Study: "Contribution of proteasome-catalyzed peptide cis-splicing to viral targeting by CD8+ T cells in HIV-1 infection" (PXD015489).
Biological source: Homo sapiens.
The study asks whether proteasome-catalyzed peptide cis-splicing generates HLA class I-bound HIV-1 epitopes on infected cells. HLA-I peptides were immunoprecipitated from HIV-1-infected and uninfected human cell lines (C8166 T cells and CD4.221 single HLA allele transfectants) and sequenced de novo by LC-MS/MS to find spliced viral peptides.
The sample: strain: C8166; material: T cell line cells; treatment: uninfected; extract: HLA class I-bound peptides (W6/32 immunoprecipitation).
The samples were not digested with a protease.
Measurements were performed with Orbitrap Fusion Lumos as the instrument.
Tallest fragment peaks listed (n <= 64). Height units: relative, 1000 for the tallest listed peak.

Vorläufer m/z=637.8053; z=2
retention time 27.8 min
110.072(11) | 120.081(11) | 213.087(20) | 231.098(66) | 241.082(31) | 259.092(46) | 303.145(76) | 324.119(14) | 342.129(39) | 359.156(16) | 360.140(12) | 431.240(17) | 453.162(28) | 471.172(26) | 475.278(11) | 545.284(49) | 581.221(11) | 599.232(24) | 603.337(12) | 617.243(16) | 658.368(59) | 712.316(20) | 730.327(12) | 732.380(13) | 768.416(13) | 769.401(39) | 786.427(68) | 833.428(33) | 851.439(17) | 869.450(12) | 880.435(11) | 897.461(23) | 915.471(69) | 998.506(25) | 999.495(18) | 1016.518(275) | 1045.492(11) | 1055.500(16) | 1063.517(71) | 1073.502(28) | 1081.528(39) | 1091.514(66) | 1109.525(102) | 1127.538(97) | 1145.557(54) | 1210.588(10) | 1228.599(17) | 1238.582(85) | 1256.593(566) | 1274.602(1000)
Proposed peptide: EETEQINKHF [99%]
Molecular formula: C55H83N15O20 | Calculated mass: 1273.5939 Da | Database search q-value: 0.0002 | Taxon: Homo sapiens | Measured neutral mass: 1273.596 Da | Residues the ladder does not order: none
Matched peaks: 110.072 imm. H, 120.081 imm. F, 231.098 a2, 241.082 b2-H2O, 259.092 b2, 303.145 y2, 342.129 b3-H2O, 359.156 internal-TEQ, 360.140 b3, 431.240 y3, 471.172 b4-H2O, 545.284 y4, 599.232 b5-H2O, 617.243 b5, 658.368 y5, 712.316 b6-H2O, 730.327 b6, 769.401 y6-NH3, 786.427 y6, 897.461 y7-H2O, 915.471 y7, 998.506 y8-H2O, 999.495 y8-NH3, 1016.518 y8, 1081.528 a9, 1091.514 b9-H2O, 1109.525 b9, 1145.557 y9, 1274.602 p